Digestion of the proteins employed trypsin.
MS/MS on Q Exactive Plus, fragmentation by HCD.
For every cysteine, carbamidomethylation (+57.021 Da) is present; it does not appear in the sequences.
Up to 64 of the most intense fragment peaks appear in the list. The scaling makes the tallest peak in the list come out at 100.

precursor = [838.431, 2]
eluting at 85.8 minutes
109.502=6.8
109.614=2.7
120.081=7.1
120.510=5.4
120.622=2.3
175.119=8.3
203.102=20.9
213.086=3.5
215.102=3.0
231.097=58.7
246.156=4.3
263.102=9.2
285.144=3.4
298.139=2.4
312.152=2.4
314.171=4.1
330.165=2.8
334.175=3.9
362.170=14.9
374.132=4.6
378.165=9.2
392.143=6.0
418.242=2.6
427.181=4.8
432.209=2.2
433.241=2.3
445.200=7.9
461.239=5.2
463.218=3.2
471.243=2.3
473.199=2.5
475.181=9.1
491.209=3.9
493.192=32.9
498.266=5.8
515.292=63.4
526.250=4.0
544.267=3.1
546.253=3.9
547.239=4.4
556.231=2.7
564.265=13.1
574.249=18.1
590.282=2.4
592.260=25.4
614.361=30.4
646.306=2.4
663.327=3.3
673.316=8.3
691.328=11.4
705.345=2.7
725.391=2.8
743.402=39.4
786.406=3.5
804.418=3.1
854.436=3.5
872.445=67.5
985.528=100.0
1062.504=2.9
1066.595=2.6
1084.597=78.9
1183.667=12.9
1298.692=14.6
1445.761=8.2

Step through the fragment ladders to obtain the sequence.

The neutral mass of the precursor (m/z 838.431, 2+) is 1674.847 Da.

y ladder (C-terminus first), start = water + proton (19.018):
y1 175.119: +156.101 = R
y2 246.156: +71.037 = A
y4 418.242: +172.086 = perhaps A + T (order unknown)
y5 515.292: +97.050 = P
y6 614.361: +99.069 = V
y7 743.402: +129.041 = E
y8 872.445: +129.043 = E
y9 985.528: +113.083 = L/I
y10 1084.597: +99.069 = V
y11 1183.667: +99.070 = V
y12 1298.692: +115.025 = D
y13 1445.761: +147.069 = F
From the last y ion to the whole peptide (MH+): 230.09 = perhaps E + T, or M + V (order unknown)

From a start of one proton (1.007), the b ions read from the N-terminal end:
b2 231.097: +230.090 = perhaps E + T, or M + V (order unknown)
b3 378.165: +147.068 = F
b4 493.192: +115.027 = D
b5 592.260: +99.068 = V
b6 691.328: +99.068 = V
b7 804.418: +113.090 = L/I
b9 1062.504: +258.086 = a gap consistent with E + E

These singly charged ions give only part of the sequence: {230.090}FDVVLEEVP{172.086}AR. Any L could be I.

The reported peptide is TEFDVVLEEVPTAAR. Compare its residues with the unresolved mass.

230.090 = TE (calculated 230.090)
172.086 = TA (calculated 172.085)
Whole peptide: calculated 1674.846 Da, measured 1674.847.

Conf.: 0.99
Fragment ions:
m/z 175.119: y1 +R
m/z 246.156: y2 +A
m/z 418.242: y4 +TA
m/z 515.292: y5 +P
m/z 614.361: y6 +V
m/z 743.402: y7 +E
m/z 872.445: y8 +E
m/z 985.528: y9 +L
m/z 1084.597: y10 +V
m/z 1183.667: y11 +V
m/z 1298.692: y12 +D
m/z 1445.761: y13 +F
m/z 231.097: b2 +TE
m/z 378.165: b3 +F
m/z 493.192: b4 +D
m/z 592.260: b5 +V
m/z 691.328: b6 +V
m/z 804.418: b7 +L
m/z 1062.504: b9 +EE
m/z 498.266: y5-NH3
m/z 725.391: y7-H2O
m/z 854.436: y8-H2O
m/z 1066.595: y10-H2O
m/z 213.086: b2-H2O
m/z 475.181: b4-H2O
m/z 574.249: b5-H2O
m/z 673.316: b6-H2O
m/z 786.406: b7-H2O
m/z 203.102: a2
m/z 564.265: a5
m/z 215.102: internal-DV
m/z 263.102: internal-FD
m/z 314.171: internal-DVV
m/z 362.170: internal-FDV
m/z 374.132: internal-EFD-H2O
m/z 392.143: internal-EFD
m/z 461.239: internal-FDVV
m/z 471.243: internal-VLEE
m/z 491.209: internal-EFDV
m/z 120.081: Imm-F